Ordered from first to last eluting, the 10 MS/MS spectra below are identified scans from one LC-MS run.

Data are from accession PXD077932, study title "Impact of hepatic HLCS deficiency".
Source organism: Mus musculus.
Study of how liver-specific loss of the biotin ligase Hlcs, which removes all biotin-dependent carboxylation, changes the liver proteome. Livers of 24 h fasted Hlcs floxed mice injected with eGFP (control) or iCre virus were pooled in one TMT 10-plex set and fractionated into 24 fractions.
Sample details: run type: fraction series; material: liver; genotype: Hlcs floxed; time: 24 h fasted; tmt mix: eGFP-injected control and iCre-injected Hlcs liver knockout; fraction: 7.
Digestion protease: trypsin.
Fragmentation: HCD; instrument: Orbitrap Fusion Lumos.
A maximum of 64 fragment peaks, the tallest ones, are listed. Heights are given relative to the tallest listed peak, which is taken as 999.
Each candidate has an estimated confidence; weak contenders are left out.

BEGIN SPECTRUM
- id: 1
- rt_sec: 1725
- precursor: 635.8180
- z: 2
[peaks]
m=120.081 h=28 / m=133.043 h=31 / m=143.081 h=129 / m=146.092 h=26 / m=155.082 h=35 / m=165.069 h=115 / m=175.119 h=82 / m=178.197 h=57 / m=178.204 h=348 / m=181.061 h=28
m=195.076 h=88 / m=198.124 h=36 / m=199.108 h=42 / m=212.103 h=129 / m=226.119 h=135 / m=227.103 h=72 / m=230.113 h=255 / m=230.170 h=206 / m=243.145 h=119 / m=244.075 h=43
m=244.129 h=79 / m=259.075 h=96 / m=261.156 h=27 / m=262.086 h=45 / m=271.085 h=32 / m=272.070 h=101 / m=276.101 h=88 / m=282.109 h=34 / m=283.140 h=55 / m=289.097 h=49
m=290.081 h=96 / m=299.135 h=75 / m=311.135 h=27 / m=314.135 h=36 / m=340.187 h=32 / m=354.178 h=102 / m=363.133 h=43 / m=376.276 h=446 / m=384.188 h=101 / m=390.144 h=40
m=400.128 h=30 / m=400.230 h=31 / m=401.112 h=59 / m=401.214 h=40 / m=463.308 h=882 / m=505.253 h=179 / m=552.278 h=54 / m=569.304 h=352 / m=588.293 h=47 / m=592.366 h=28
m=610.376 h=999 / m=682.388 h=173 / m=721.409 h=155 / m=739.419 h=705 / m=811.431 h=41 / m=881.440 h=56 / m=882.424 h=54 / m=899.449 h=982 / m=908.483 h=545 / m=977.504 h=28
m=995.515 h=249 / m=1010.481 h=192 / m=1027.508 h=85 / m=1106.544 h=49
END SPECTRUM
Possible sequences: {"AATQC[Carbamidomethyl]EFSK[TMT6plex]": 0.99}
Formula: C51[13C]4H88N13[15N]O18S
Error: -0.9 ppm
Backbone bonds with an ion: 7 of 8
Neutral mass: 1269.621 Da
Order taken from the database: none
Peaks accounted for: y1 at 376.276; y2 at 463.308; y3 at 610.376; y4 at 739.419; y5 at 899.449; y6 at 1027.508; b2 at 143.081; b3 at 244.129; y3-H2O at 592.366; y4-H2O at 721.409; y5-H2O at 881.440; y5-NH3 at 882.424; y6-NH3 at 1010.481; y6-H2O++ at 505.253; b3-H2O at 226.119; b4-H2O at 354.178; internal TQ-H2O at 212.103; internal TQ at 230.113; internal C[Carbamidomethyl]E-CO at 262.086; internal C[Carbamidomethyl]E-H2O at 272.070; internal QC[Carbamidomethyl] at 289.097; internal C[Carbamidomethyl]E at 290.081; internal TQC[Carbamidomethyl] at 390.144; immonium F at 120.081; immonium C(cam) at 133.043; tag ion at 230.170

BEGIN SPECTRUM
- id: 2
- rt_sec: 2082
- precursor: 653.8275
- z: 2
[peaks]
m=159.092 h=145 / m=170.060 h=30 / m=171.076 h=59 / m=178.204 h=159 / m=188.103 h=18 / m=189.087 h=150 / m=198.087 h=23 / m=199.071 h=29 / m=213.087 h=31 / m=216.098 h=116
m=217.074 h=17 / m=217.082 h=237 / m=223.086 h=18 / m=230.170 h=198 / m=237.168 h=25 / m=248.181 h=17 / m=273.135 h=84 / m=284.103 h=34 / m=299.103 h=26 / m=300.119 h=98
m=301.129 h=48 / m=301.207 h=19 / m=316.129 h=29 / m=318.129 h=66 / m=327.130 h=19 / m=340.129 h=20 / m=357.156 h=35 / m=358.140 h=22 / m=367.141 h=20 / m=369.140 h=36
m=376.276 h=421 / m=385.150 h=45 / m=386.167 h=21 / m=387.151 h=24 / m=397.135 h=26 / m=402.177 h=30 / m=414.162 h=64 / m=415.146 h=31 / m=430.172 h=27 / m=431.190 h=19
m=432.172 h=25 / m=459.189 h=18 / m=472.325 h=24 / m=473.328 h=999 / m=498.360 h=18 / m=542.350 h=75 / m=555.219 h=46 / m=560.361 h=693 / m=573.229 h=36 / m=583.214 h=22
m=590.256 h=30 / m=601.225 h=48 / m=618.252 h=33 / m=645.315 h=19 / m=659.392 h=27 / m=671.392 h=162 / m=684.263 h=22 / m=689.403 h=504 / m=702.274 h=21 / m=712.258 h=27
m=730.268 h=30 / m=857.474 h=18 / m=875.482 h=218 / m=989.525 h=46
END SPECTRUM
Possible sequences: {"SETNWESPK[TMT6plex]": 0.99}
Formula: C54[13C]4H88N13[15N]O20
Error: +0.0 ppm
Backbone bonds with an ion: 7 of 8
Protein match: Protein LYRIC (Mtdh, Q80WJ7)
Position in protein: 559-567
Neutral mass: 1305.640 Da
Order taken from the database: S1-E2
Peaks accounted for: y1 at 376.276; y2 at 473.328; y3 at 560.361; y4 at 689.403; y5 at 875.482; y6 at 989.525; b2 at 217.082; b3 at 318.129; b4 at 432.172; b5 at 618.252; y3-H2O at 542.350; y4-H2O at 671.392; y5-H2O at 857.474; b2-H2O at 199.071; b3-H2O at 300.119; b4-H2O at 414.162; b4-NH3 at 415.146; b5-NH3 at 601.225; b6-NH3 at 730.268; a2 at 189.087; a5 at 590.256; p-NH3++ at 645.315; internal TN-CO at 188.103; internal TN-H2O at 198.087; internal TN at 216.098; internal NW-CO at 273.135; internal NW at 301.129; internal WE at 316.129; internal TNW at 402.177; internal NWE at 430.172; immonium W at 159.092; tag ion at 230.170

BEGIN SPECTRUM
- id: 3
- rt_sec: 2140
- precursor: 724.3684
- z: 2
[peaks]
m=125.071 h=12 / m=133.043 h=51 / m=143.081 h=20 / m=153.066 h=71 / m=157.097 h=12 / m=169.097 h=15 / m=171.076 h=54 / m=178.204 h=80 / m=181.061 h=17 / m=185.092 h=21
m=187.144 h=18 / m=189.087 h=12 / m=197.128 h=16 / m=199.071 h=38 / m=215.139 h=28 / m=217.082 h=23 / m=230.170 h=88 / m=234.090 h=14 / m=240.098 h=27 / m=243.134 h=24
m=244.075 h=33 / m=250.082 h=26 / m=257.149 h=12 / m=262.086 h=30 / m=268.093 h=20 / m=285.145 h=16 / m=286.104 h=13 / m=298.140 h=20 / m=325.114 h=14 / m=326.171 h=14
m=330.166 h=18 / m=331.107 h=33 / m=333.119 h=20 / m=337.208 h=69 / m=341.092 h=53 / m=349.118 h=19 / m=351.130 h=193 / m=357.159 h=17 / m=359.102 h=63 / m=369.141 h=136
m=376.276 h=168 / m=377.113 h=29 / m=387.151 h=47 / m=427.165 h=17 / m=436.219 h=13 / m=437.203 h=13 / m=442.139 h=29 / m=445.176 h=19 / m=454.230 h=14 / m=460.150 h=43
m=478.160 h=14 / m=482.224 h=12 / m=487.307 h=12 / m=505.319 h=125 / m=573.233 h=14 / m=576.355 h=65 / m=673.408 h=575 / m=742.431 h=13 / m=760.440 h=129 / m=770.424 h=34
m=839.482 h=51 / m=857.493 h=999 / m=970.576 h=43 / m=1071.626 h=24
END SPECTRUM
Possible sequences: {"ESC[Carbamidomethyl]TLPSPAEK[TMT6plex]": 0.99}
Formula: C58[13C]4H103N14[15N]O22S
Error: -0.3 ppm
Backbone bonds with an ion: 9 of 10
Protein match: Complement component C7 (C7, D3YXF5)
Position in protein: 762-772
Neutral mass: 1446.722 Da
Order taken from the database: E1-S2
Peaks accounted for: y1 at 376.276; y2 at 505.319; y3 at 576.355; y4 at 673.408; y5 at 760.440; y6 at 857.493; y7 at 970.576; y8 at 1071.626; b2 at 217.082; b3 at 377.113; b4 at 478.160; y2-H2O at 487.307; y5-H2O at 742.431; y6-H2O at 839.482; b2-H2O at 199.071; b3-H2O at 359.102; b4-H2O at 460.150; b5-H2O at 573.233; a2 at 189.087; a3 at 349.118; internal PS-CO at 157.097; internal PA at 169.097; internal PS at 185.092; internal TL-CO at 187.144; internal TL-H2O at 197.128; internal TL at 215.139; internal C[Carbamidomethyl]T-CO at 234.090; internal C[Carbamidomethyl]T-H2O at 244.075; internal C[Carbamidomethyl]T at 262.086; internal PAE at 298.140; internal PSPAE at 482.224; immonium C(cam) at 133.043; tag ion at 230.170

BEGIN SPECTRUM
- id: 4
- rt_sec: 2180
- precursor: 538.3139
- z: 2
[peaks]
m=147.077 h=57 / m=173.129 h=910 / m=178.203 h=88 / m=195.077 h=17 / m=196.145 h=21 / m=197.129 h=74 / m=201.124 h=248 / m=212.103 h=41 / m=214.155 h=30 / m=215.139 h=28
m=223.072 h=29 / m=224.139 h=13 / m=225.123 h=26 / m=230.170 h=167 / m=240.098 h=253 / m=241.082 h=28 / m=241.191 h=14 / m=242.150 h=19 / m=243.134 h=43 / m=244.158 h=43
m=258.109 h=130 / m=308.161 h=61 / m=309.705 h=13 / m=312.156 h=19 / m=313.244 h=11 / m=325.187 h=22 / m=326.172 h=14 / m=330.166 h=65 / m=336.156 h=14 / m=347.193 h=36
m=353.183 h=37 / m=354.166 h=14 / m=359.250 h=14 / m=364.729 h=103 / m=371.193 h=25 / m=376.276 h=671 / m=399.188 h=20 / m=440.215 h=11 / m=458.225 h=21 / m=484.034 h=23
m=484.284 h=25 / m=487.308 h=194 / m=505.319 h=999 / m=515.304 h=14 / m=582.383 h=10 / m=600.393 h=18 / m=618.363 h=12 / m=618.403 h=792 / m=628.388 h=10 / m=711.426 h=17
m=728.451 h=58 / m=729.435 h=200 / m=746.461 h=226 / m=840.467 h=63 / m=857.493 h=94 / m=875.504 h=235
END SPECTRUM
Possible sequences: {"SIEQLEK[TMT6plex]": 0.99}
Formula: C44[13C]4H83N10[15N]O16
Error: +0.8 ppm
Backbone bonds with an ion: 5 of 6
Protein match: Glycerol-3-phosphate dehydrogenase [NAD(+)], cytoplasmic (Gpd1, P13707)
Position in protein: 283-289
Neutral mass: 1074.613 Da
Order taken from the database: S1-I2
Peaks accounted for: y1 at 376.276; y2 at 505.319; y3 at 618.403; y4 at 746.461; y5 at 875.504; b2 at 201.124; b3 at 330.166; b4 at 458.225; y1-NH3 at 359.250; y2-H2O at 487.308; y3-H2O at 600.393; y4-H2O at 728.451; y4-NH3 at 729.435; y4-H2O++ at 364.729; y5-H2O at 857.493; b3-H2O at 312.156; b4-H2O at 440.215; a2 at 173.129; internal QL-CO at 214.155; internal IE-CO at 215.139; internal IE-H2O at 225.123; internal EQ-H2O at 240.098; internal QL at 242.150; internal IE at 243.134; internal EQ at 258.109; internal IEQ-H2O at 353.183; internal IEQ at 371.193; tag ion at 230.170

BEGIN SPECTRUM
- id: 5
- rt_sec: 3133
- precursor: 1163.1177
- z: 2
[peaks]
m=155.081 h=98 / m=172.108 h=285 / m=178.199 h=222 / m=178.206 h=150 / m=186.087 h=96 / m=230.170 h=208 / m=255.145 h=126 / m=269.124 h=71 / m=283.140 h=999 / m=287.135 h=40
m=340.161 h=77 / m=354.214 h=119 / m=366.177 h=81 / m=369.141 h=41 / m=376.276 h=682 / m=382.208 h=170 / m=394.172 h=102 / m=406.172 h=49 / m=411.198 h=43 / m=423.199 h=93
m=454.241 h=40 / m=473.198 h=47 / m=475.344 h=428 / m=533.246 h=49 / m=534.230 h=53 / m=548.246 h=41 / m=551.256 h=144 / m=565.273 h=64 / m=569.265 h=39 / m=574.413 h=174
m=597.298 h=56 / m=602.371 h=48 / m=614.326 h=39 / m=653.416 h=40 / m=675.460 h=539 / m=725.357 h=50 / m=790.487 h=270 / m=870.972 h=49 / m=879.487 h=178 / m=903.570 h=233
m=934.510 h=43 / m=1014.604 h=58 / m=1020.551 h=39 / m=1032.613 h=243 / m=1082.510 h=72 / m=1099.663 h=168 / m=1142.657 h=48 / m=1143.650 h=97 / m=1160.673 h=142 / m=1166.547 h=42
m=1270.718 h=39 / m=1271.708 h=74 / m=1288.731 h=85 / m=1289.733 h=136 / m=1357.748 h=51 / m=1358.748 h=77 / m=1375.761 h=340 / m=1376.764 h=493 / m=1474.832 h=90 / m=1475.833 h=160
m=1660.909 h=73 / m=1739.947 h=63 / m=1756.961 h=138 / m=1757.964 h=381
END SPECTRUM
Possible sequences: {"GAGTPGQPGQVSQQELDTVVK[TMT6plex]": 0.99}
Formula: C96[13C]4H166N27[15N]O35
Error: +1.4 ppm
Backbone bonds with an ion: 14 of 20
Protein match: Protein ERGIC-53 (Lman1, Q9D0F3)
Position in protein: 382-402
Neutral mass: 2324.221 Da
Order taken from the database: G1-G3, P5-Q7, P8-Q10
Peaks accounted for: y1 at 376.276; y2 at 475.344; y3 at 574.413; y4 at 675.460; y5 at 790.487; y6 at 903.570; y7 at 1032.613; y8 at 1160.673; y9 at 1288.731; y10 at 1375.761; y11 at 1474.832; y14 at 1756.961; b3 at 186.087; b4 at 287.135; b7 at 569.265; y7-H2O at 1014.604; y8-H2O at 1142.657; y8-NH3 at 1143.650; y9-H2O at 1270.718; y9-NH3 at 1271.708; y10-H2O at 1357.748; y10-NH3 at 1358.748; y14-NH3 at 1739.947; y15-NH3++ at 934.510; b4-H2O at 269.124; b5-H2O at 366.177; b6-H2O at 423.199; b7-H2O at 551.256; internal PG at 155.081; internal PGQ at 283.140; internal GQPG at 340.161; internal PGQV at 382.208; internal QPGQ at 411.198; internal SQQE at 473.198; internal PGQPGQ at 565.273; internal PGQVSQ at 597.298; tag ion at 230.170; y10 iso1 at 1376.764; y11 iso1 at 1475.833

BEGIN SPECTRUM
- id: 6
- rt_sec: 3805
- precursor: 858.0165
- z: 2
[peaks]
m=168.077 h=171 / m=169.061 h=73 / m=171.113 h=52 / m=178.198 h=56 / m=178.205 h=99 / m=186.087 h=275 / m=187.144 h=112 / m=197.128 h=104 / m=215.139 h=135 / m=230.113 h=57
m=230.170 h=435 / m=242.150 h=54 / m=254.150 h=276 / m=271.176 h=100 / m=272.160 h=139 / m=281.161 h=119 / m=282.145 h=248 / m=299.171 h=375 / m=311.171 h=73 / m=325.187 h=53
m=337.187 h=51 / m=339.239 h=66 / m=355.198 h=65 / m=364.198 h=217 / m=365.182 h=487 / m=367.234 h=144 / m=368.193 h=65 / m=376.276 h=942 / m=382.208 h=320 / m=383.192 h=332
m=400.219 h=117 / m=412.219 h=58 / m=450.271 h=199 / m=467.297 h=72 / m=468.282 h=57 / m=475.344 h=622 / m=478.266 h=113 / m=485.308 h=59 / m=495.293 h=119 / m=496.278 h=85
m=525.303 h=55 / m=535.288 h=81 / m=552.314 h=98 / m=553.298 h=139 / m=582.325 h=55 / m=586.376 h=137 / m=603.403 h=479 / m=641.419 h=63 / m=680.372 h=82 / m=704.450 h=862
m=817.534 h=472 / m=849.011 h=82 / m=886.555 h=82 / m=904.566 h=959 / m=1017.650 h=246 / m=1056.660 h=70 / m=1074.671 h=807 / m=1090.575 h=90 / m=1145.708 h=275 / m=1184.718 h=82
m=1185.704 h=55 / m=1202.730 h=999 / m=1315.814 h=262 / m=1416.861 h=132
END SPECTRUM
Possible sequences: {"QGLTLGAGLSLTQVK[TMT6plex]": 0.99}
Formula: C73[13C]4H136N19[15N]O23
Error: -0.4 ppm
Backbone bonds with an ion: 13 of 14
Protein match: Aldehyde oxidase 3 (Aox3, G3X982)
Position in protein: 302-316
Neutral mass: 1714.018 Da
Order taken from the database: Q1-G2
Peaks accounted for: y1 at 376.276; y2 at 475.344; y3 at 603.403; y4 at 704.450; y5 at 817.534; y6 at 904.566; y7 at 1017.650; y8 at 1074.671; y9 at 1145.708; y10 at 1202.730; y11 at 1315.814; y12 at 1416.861; b2 at 186.087; b3 at 299.171; b4 at 400.219; y3-NH3 at 586.376; y6-H2O at 886.555; y8-H2O at 1056.660; y10-H2O at 1184.718; y10-NH3 at 1185.704; b2-H2O at 168.077; b2-NH3 at 169.061; b3-H2O at 281.161; b3-NH3 at 282.145; b4-H2O at 382.208; b4-NH3 at 383.192; b5-H2O at 495.293; b5-NH3 at 496.278; b6-H2O at 552.314; b6-NH3 at 553.298; b8-H2O at 680.372; a3 at 271.176; p-H2O++ at 849.011; internal GL at 171.113; internal LT-CO at 187.144; internal LT-H2O at 197.128; internal LT at 215.139; internal TQ at 230.113; internal LGA at 242.150; internal GLT-H2O at 254.150; internal GLT at 272.160; tag ion at 230.170

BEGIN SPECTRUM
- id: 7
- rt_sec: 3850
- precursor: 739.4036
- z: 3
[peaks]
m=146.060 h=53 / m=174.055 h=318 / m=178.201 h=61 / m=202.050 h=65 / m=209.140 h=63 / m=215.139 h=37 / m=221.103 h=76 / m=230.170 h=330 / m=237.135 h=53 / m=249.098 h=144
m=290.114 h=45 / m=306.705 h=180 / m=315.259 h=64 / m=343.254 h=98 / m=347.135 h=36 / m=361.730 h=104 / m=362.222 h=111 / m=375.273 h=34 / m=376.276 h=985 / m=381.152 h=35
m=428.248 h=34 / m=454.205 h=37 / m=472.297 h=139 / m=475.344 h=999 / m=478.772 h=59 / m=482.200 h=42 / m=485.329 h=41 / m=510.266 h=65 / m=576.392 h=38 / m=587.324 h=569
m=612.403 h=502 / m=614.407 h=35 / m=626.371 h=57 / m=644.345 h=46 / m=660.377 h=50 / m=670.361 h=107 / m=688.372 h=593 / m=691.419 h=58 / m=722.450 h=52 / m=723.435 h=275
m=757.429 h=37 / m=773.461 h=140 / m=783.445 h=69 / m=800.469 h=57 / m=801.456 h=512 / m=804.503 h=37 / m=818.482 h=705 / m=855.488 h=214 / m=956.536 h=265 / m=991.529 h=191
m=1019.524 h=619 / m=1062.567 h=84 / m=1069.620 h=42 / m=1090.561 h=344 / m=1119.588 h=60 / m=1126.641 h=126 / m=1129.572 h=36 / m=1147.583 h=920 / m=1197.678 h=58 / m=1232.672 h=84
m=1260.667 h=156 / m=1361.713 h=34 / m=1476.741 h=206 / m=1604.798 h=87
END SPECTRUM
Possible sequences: {"[TMT6plex]-LEDTLW[Dioxidation]AGLTDQHVK[TMT6plex]": 0.90}
Formula: C93[13C]8H160N22[15N]2O31
Error: -0.0 ppm
Backbone bonds with an ion: 14 of 14
Protein match: 3-ketoacyl-CoA thiolase, mitochondrial (Acaa2, Q8BWT1)
Position in protein: 144-158
Neutral mass: 2215.189 Da
Order taken from the database: none
Peaks accounted for: y1 at 376.276; y2 at 475.344; y3 at 612.403; y3++ at 306.705; y5 at 855.488; y5++ at 428.248; y6 at 956.536; y6++ at 478.772; y7 at 1069.620; y8 at 1126.641; y9 at 1197.678; b1 at 343.254; b2 at 472.297; b3 at 587.324; b4 at 688.372; b5 at 801.456; b6 at 1019.524; b7 at 1090.561; b8 at 1147.583; b9 at 1260.667; b10 at 1361.713; b11 at 1476.741; b12 at 1604.798; y4-H2O at 722.450; y4-NH3 at 723.435; y4-NH3++ at 362.222; b4-H2O at 670.361; b5-H2O at 783.445; b8-H2O at 1129.572; a1 at 315.259; a4 at 660.377; a5 at 773.461; a6 at 991.529; a7 at 1062.567; a8 at 1119.588; a9 at 1232.672; internal HV-CO at 209.140; internal TL at 215.139; internal HV at 237.135; internal W[Dioxidation]A at 290.114; internal W[Dioxidation]AG at 347.135; internal DQH at 381.152; internal TDQH at 482.200; tag ion at 230.170

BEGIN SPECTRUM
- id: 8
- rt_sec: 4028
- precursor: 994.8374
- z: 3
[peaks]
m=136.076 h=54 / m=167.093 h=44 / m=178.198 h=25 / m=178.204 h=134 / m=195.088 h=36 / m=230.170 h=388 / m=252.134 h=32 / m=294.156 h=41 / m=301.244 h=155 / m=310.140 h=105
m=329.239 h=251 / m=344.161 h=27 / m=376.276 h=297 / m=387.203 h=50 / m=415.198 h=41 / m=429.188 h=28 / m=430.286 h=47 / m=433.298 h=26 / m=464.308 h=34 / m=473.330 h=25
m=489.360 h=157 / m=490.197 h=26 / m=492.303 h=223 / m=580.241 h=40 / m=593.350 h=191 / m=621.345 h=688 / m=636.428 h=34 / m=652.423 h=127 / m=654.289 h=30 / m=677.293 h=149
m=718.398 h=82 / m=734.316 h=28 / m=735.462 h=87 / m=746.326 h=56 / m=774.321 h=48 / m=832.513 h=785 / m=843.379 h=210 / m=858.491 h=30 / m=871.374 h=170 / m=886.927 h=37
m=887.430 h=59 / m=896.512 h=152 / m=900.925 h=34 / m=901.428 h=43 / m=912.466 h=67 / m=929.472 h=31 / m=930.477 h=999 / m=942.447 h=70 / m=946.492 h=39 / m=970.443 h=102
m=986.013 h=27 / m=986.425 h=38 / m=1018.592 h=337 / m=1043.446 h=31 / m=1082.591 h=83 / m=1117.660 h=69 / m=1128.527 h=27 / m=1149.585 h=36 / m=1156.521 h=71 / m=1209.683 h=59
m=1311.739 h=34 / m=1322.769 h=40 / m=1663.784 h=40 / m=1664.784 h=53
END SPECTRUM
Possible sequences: {"[TMT6plex]-VYEPPDPPGYFDGHVWPM[Oxidation]YLK[TMT6plex] picked at isotope +1": 0.95}
Formula: C138[13C]8H203N27[15N]2O36S
Backbone bonds with an ion: 13 of 20
Protein match: Nicotinamide riboside kinase 1 (Nmrk1, Q91W63)
Position in protein: 133-153
Neutral mass: 2981.490 Da (M+1 peak)
Order taken from the database: P5-D6, G9-G13, P17-M18
Peaks accounted for: y1 at 376.276; y2 at 489.360; y3 at 652.423; y5 at 896.512; y6 at 1082.591; y13++ at 929.472; b1 at 329.239; b2 at 492.303; b3 at 621.345; b4 at 718.398; b6 at 930.477; b13 at 1663.784; b14++ at 900.925; y4-CH4SO at 735.462; y5-CH4SO at 832.513; y6-CH4SO at 1018.592; y7-CH4SO at 1117.660; y9-CH4SO at 1311.739; b6-H2O at 912.466; a1 at 301.244; a2 at 464.308; a3 at 593.350; internal GH-CO at 167.093; internal GH at 195.088; internal PPG at 252.134; internal GHV at 294.156; internal PPD at 310.140; internal PPGY at 415.198; internal PGYFD at 580.241; internal PPGYFD at 677.293; immonium Y at 136.076; tag ion at 230.170; b14++ iso1 at 901.428; b13 iso1 at 1664.784

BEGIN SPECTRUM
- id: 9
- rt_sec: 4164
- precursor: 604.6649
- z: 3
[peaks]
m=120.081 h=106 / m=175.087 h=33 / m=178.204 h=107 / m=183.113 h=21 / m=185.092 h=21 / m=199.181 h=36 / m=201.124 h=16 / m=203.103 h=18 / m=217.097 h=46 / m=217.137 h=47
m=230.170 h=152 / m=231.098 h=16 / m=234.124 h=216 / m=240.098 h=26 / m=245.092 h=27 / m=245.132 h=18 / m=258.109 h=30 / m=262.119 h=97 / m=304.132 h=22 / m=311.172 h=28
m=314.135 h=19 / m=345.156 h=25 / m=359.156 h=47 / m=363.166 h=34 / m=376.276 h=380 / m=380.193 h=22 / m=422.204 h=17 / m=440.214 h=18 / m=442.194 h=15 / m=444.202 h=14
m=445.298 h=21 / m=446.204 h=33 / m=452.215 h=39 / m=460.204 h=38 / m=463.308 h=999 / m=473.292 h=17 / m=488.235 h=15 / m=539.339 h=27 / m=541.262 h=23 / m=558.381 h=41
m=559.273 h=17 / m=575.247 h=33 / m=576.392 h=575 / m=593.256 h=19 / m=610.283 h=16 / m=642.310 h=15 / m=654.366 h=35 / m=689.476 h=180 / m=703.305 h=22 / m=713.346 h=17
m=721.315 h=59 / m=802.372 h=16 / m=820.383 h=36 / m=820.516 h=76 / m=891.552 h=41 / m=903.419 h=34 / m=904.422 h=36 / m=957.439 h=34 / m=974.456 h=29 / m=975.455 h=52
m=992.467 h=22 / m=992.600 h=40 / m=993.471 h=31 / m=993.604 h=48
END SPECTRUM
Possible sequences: {"NFTTEQVTAMLLSK[TMT6plex]": 0.99}
Formula: C77[13C]4H135N18[15N]O25S
Error: +1.5 ppm
Backbone bonds with an ion: 11 of 13
Protein match: Heat shock 70 kDa protein 4 (Hspa4, Q61316)
Position in protein: 111-124
Neutral mass: 1810.973 Da
Order taken from the database: N1-F2, T4-E5
Peaks accounted for: y1 at 376.276; y2 at 463.308; y3 at 576.392; y4 at 689.476; y5 at 820.516; y6 at 891.552; y7 at 992.600; b2 at 262.119; b3 at 363.166; b5 at 593.256; b6 at 721.315; b7 at 820.383; b9 at 992.467; y2-H2O at 445.298; y3-H2O at 558.381; b2-NH3 at 245.092; b3-H2O at 345.156; b4-H2O at 446.204; b5-H2O at 575.247; b6-H2O at 703.305; b7-H2O at 802.372; b8-H2O at 903.419; b9-H2O at 974.456; a2 at 234.124; internal VT-H2O at 183.113; internal TT-H2O at 185.092; internal VT at 201.124; internal TT at 203.103; internal ML-CO at 217.137; internal TE at 231.098; internal EQ-H2O at 240.098; internal ML at 245.132; internal EQ at 258.109; internal TAM at 304.132; internal TEQ at 359.156; internal TTEQ at 460.204; immonium F at 120.081; tag ion at 230.170; b8-H2O iso1 at 904.422; y7 iso1 at 993.604

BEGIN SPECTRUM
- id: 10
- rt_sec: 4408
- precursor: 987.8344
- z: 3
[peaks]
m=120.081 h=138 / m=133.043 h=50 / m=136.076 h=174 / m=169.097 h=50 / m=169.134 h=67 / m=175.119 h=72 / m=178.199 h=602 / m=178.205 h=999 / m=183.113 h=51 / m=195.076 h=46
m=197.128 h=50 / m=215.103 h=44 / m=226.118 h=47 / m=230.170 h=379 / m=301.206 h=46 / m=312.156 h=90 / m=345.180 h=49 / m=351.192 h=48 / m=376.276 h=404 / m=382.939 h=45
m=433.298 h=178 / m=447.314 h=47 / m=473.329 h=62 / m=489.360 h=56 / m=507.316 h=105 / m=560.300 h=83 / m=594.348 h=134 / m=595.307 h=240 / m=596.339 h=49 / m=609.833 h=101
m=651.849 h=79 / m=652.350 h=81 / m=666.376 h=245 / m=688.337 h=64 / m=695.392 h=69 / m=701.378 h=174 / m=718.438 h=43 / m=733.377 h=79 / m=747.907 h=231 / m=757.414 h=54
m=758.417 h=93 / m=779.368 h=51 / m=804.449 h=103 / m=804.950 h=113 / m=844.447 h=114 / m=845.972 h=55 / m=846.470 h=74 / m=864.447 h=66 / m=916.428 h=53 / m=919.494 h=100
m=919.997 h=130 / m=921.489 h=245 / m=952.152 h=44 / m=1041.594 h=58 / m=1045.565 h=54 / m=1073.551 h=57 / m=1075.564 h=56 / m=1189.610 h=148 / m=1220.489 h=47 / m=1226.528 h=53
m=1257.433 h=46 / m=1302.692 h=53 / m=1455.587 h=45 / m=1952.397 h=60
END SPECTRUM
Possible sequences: {"[TMT6plex]-RAEDYPIDLYYLM[Oxidation]DLSYSMK[TMT6plex] picked at isotope +1": 0.99}
Formula: C129[13C]8H208N26[15N]2O40S2
Backbone bonds with an ion: 10 of 19
Protein match: Integrin beta-1 (Itgb1, P09055)
Position in protein: 137-156
Neutral mass: 2960.481 Da (M+1 peak)
Order taken from the database: R1-D4, P6-D8, Y11-L15
Peaks accounted for: y1 at 376.276; y2 at 507.316; y3 at 594.348; y4 at 757.414; y5 at 844.447; b4 at 701.378; b4++ at 351.192; b5 at 864.447; b8 at 1189.610; b8++ at 595.307; b9 at 1302.692; b9++ at 651.849; b10++ at 733.377; immonium Y at 136.076; tag ion at 230.170; b9++ iso1 at 652.350; y4 iso1 at 758.417